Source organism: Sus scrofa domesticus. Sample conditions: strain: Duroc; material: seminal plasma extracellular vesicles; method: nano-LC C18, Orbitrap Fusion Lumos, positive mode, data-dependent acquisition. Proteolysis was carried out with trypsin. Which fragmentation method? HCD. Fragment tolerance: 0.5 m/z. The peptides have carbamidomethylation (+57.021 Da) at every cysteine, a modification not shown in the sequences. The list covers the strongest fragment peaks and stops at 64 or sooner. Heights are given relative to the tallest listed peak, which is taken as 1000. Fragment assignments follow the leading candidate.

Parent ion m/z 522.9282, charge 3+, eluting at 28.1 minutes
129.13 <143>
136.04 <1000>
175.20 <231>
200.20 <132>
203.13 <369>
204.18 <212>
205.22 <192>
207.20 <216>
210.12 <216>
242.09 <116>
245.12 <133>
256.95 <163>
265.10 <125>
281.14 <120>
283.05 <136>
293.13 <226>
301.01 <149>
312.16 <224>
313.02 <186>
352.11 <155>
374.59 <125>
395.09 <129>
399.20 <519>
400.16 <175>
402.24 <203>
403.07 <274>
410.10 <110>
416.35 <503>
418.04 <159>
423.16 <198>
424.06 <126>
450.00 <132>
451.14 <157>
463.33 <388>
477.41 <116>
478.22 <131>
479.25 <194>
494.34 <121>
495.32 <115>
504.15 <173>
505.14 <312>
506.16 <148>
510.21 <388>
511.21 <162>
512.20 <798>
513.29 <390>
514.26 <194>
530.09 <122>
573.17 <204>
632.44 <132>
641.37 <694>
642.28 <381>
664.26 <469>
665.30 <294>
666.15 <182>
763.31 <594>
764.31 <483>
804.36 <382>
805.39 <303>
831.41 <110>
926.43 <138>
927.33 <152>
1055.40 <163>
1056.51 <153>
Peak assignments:
  175.20 y1 +R
  312.16 y2 +H
  399.20 y3 +S
  200.20 y3++
  512.20 y4 +L
  804.36 y6 +YE
  423.16 b4
  510.21 b5 +S
  664.26 b7 +PG
  763.31 b8 +V
  926.43 b9 +Y
  1055.40 b10 +E
  641.37 y5 or y11++
  136.04 Y immonium
  400.16 y3 isotope
  511.21 b5 isotope
Plausible peptides:
- [Formyl]-SAVHSPGVYELSHR (0.45)
- S[Formyl]AVHSPGVYELSHR (0.20)
- SAVHS[Formyl]PGVYELSHR (0.05)
- another sequence or form (0.30)
These differ only in where the modification sits.